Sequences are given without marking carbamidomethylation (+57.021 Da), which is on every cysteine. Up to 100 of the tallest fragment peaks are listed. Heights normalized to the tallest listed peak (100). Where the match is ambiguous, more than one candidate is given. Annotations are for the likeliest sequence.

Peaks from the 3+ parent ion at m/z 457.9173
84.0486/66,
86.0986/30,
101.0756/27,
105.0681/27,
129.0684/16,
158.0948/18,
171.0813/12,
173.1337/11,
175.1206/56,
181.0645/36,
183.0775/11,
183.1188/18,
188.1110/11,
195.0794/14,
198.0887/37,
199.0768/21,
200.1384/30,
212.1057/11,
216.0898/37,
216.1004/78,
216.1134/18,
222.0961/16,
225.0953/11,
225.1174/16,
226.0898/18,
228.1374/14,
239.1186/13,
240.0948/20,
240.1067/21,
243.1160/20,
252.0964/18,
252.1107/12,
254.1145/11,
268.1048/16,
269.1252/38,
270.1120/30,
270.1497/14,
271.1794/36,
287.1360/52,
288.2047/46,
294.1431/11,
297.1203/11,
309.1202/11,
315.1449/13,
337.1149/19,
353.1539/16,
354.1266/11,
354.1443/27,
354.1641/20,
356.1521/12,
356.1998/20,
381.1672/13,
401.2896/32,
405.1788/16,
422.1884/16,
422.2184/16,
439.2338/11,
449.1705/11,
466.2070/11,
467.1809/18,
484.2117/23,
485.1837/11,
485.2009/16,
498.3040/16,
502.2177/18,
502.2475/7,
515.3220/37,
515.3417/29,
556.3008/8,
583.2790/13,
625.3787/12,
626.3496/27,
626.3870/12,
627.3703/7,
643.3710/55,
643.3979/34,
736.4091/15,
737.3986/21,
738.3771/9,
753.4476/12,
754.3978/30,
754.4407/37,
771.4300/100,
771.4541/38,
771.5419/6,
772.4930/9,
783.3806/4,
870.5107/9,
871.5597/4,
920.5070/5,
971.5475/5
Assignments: [(175.1206, "y(1) +R"), (288.2047, "y(2) +L"), (401.2896, "y(3) +I"), (515.3220, "y(4) +N"), (643.3979, "y(5) +Q"), (771.4541, "y(6) +Q"), (870.5107, "y(7) +V"), (971.5475, "y(8) +T"), (216.1004, "b(2) +SQ"), (287.1360, "b(3) +A"), (502.2177, "b(5) +NT"), (158.0948, "y(1)-NH3"), (271.1794, "y(2)-NH3"), (498.3040, "y(4)-NH3"), (626.3496, "y(5)-NH3"), (198.0887, "b(2)-H2O"), (269.1252, "b(3)-H2O"), (270.1120, "b(3)-NH3"), (484.2117, "b(5)-H2O"), (485.2009, "b(5)-NH3"), (583.2790, "b(6)-H2O"), (86.0986, "L/I immonium")]
Peptide: SQANTVQQNILR (prob. 99%)
Elemental formula: C56H98N20O20 | Intensity explained: 35% | Bonds covered: 10 of 11 | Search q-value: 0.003 | Precursor neutral mass: 1370.730 Da | Termini: one end was not made by the enzyme | Order not shown by the fragments: S1-Q2

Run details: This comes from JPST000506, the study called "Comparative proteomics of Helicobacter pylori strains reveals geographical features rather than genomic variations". Experimental condition: organism: Helicobacter pylori. Protease: trypsin.